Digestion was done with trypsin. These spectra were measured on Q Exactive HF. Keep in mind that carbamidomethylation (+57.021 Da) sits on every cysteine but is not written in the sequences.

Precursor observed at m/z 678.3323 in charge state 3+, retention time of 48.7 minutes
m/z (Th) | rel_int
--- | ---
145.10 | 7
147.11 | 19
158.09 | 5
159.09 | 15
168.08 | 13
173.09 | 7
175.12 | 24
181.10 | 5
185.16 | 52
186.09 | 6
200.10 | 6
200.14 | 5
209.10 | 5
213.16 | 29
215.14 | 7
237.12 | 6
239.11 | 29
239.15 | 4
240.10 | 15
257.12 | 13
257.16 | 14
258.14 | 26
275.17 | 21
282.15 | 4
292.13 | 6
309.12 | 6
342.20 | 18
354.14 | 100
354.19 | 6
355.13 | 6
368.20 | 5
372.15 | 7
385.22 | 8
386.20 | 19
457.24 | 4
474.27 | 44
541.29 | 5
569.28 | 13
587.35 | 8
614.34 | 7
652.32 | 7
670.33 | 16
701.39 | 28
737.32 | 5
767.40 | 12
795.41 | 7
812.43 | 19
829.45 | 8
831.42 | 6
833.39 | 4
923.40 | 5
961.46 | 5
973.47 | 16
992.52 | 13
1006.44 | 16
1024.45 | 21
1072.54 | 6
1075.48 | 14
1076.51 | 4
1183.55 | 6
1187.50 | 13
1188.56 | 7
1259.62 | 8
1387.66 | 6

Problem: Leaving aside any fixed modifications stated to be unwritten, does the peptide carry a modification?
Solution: No modifications to list.

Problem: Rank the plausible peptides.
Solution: QGADPREWTYQNIAQQK
Chance of being right: 0.99

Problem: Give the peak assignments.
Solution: 147.11 is y1; 158.09 is a2; 159.09 is immonium W; 168.08 is b2-H2O; 186.09 is b2; 200.10 is internal AQ; 239.11 is b3-H2O; 240.10 is b3-NH3; 257.12 is b3; 257.16 is y2-H2O; 258.14 is y2-NH3; 275.17 is y2; 292.13 is internal YQ; 354.14 is b4-H2O; 355.13 is b4-NH3; 372.15 is b4; 385.22 is y3-H2O; 386.20 is y3-NH3; 457.24 is y4-NH3; 474.27 is y4; 569.28 is internal PREW; 587.35 is y5; 670.33 is internal PREWT; 701.39 is y6; 737.32 is b7-NH3; 812.43 is y7-NH3; 829.45 is y7; 831.42 is y13++; 833.39 is internal PREWTY; 923.40 is b8-NH3; 992.52 is y8; 1024.45 is b9-NH3; 1187.50 is b10-NH3